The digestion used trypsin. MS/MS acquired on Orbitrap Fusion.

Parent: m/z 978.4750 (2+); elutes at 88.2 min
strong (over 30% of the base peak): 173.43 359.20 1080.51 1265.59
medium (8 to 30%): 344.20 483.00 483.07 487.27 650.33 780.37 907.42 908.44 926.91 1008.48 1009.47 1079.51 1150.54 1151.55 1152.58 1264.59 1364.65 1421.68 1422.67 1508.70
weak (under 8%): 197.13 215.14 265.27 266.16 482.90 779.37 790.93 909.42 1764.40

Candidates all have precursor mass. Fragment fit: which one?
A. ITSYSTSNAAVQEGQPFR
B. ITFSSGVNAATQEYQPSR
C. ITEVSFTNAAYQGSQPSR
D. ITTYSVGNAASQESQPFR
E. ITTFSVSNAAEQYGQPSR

Option B. How many b and y ions does each candidate match? 1 for A, 9 for B, 3 for C, 1 for D and 3 for E.

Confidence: secure
Peak assignments: 359.20 y3 | 1265.59 y11 isotope | 1264.59 y11 | 1079.51 y9 | 1151.55 y10 isotope | 1150.54 y10 | 1008.48 y8 | 344.20 b3-H2O | 907.42 y7 | 650.33 y5 | 197.13 b2-H2O | 779.37 y6 | 215.14 b2